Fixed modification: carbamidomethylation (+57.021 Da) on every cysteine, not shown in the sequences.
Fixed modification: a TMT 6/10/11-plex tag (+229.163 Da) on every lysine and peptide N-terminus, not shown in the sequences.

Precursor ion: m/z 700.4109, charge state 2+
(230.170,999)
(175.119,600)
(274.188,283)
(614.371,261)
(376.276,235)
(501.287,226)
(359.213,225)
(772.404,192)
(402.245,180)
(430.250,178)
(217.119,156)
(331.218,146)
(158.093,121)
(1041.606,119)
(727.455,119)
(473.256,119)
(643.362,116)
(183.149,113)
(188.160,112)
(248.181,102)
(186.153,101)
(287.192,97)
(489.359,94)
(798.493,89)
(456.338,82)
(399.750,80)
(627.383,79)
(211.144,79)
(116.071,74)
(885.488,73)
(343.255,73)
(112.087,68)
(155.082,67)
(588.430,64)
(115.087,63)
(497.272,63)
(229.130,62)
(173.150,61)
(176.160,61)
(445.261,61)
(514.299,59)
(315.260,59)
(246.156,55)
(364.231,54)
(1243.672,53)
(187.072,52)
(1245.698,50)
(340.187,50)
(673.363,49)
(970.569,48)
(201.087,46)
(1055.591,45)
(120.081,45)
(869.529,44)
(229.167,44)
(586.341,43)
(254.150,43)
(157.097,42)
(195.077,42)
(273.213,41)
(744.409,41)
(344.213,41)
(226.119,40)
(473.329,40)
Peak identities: 230.17 (whole tag); 175.12 (y1); 614.37 (b4); 501.29 (b3); 359.21 (b1); 402.25 (y4); 430.25 (b2); 331.22 (a1); 158.09 (y1-NH3); 1041.61 (y11); 727.46 (b5); 798.49 (b6); 112.09 (imm R-NH3); 229.13 (y2-NH3); 246.16 (y2); 673.36 (y7); 970.57 (y10); 1055.59 (b9); 869.53 (b7)
Shortlist: {"EAALLAAEGVAR": 0.99}
Modifications: only the fixed ones | Molecular formula: C58[13C]4H107N16[15N]O19 | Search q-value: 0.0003

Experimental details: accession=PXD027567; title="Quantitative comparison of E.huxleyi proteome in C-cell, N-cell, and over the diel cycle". Organism(s): Emiliania huxleyi. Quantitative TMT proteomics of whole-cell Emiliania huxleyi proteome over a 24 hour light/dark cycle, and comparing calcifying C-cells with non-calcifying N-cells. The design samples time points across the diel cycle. The digest was prepared with trypsin. The peptide ions were fragmented by HCD; the mass spectrometer was Q Exactive HF.